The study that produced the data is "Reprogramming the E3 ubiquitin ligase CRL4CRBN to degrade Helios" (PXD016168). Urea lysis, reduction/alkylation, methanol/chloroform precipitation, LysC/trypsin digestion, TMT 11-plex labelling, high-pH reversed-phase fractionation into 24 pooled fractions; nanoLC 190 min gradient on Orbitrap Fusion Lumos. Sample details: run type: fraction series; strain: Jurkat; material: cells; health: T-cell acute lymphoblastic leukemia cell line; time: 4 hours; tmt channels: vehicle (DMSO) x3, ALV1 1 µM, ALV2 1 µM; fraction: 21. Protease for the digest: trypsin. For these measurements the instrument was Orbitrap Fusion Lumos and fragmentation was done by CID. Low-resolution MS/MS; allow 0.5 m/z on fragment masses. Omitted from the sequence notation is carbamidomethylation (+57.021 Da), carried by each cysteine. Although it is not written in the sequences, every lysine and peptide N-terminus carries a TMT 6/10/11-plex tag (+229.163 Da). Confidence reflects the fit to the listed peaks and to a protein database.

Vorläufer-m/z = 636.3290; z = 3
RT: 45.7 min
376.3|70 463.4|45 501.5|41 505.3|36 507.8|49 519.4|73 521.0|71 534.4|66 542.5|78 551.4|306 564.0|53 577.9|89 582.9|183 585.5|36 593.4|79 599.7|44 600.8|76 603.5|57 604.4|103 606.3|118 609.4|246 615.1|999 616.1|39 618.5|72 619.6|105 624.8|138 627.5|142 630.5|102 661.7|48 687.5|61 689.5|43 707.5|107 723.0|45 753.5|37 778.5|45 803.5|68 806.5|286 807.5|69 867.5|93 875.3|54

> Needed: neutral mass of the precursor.
Subtract 1.00728 from the m/z and multiply the result by 3: 1905.965 Da.

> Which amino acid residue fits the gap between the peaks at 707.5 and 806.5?
For a gap of 99.0, the match is valine (V), with residue mass 99.1.

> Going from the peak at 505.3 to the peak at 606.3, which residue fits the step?
The gap amounts to 101.0; the matching residue is threonine (T) at residue mass 101.0.

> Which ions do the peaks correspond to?
y7²⁺ (551.4), b5 (806.5), y3 (606.3), b4 (707.5), parent-H2O³⁺ (630.5), y5 (867.5), b8²⁺ (577.9), b3 (593.4), b7²⁺ (521.0), y1 (376.3), b5 13C (807.5), b4-H2O (689.5), y4 (753.5), y2 (505.3)

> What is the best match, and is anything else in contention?
YAENVPHNM(ox)TEK - 0.99

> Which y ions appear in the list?
y1, y2, y3, y4, y5 and y7.

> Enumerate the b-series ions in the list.
b3, b4, b5, b7 and b8.

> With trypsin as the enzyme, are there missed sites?
The peptide contains none.

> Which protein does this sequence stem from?
General transcription factor IIH subunit 1 (GTF2H1, P32780), residues 207 to 218.